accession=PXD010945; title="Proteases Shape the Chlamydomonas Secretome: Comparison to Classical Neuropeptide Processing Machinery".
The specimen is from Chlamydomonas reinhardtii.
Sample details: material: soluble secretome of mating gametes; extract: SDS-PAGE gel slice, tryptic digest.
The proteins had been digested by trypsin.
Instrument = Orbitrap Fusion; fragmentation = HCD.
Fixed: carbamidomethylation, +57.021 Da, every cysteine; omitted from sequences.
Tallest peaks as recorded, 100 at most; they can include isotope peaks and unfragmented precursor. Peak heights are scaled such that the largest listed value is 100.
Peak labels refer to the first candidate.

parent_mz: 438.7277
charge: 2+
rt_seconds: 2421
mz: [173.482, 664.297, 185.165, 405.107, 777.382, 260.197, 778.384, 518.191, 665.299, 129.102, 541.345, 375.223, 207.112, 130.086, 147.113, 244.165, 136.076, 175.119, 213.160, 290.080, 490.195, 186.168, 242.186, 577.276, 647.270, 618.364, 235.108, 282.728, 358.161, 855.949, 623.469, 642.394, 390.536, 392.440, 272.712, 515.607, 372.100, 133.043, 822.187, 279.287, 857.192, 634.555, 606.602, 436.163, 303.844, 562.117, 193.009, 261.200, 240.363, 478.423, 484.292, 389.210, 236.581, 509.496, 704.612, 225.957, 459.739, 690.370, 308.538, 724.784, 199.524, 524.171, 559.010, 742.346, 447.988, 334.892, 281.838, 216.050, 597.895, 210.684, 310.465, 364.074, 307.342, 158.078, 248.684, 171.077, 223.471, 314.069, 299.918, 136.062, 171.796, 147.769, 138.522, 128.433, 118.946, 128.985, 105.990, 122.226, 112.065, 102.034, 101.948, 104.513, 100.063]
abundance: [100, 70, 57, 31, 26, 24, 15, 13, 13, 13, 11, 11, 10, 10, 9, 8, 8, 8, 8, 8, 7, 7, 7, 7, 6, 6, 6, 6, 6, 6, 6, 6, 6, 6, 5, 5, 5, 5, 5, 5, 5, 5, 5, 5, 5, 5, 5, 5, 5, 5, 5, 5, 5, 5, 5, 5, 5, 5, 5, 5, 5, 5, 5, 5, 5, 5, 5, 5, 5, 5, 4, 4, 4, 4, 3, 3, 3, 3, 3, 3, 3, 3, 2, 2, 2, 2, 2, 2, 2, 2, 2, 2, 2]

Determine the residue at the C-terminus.
K (lysine).

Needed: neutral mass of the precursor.
Neutral mass = 2 × (m/z − 1.00728) = 875.441 Da.

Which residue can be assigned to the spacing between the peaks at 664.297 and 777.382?
Taking the difference yields 113.085, in agreement with leucine or isoleucine (L/I), residue mass 113.084.

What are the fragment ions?
- 129.10: y1-H2O
- 130.09: y1-NH3
- 133.04: imm(C(cam))
- 147.11: y1
- 185.17: a2
- 186.17: a2 isotope
- 213.16: b2
- 242.19: y2-H2O
- 260.20: y2
- 261.20: y2 isotope
- 358.16: int(EDL)
- 375.22: y3
- 405.11: int(CED)
- 518.19: int(LCED)
- 647.27: y5-NH3
- 664.30: y5
- 665.30: y5 isotope
- 777.38: y6
- 778.38: y6 isotope

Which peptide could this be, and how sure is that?
VLCEDLK (95%)

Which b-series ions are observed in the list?
b2.